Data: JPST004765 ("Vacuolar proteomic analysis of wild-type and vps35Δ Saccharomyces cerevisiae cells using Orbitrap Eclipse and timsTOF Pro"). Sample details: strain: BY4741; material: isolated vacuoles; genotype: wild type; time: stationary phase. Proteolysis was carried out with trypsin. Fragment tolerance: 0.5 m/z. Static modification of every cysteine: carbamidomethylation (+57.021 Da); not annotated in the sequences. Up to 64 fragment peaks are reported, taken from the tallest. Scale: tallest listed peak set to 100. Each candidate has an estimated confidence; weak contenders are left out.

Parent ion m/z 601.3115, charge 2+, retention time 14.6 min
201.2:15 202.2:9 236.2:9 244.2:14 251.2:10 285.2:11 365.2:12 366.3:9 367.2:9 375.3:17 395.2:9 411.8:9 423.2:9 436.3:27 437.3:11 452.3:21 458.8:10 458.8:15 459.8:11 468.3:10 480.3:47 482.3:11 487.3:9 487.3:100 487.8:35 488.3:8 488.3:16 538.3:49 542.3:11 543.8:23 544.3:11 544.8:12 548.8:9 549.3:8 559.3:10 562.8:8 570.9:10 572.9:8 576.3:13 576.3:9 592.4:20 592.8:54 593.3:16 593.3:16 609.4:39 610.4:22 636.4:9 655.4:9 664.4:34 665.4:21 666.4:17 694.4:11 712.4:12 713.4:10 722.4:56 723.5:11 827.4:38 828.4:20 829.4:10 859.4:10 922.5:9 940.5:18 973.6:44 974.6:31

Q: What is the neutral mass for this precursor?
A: 1200.608 Da, found by subtracting 1.00728 from the m/z and multiplying the difference by 2.

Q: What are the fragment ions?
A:
- 375.3: y3 +LDK
- 538.3: y4 +Y
- 609.4: y5 +A
- 722.4: y6 +L
- 859.4: y7 +H
- 458.8: y8++ +G
- 973.6: y9 +G
- 487.3: y9++
- 543.8: y10++ +L
- 480.3: b5
- 664.4: b7 +LA
- 827.4: b8 +Y
- 940.5: b9 +L
- 244.2: y2-H2O
- 922.5: b9-H2O
- 201.2: a2
- 723.5: y6 M+1
- 828.4: b8 M+1
- 974.6: y9 M+1

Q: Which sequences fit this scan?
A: DLGGHLAYLDK
Assignment confidence: 99%

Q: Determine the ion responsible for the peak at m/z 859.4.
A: m/z 859.4: y7, the last 7 residues (HLAYLDK), charge 1+.

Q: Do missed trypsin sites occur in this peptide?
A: Zero missed sites.

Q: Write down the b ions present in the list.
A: b5, b7, b8 and b9.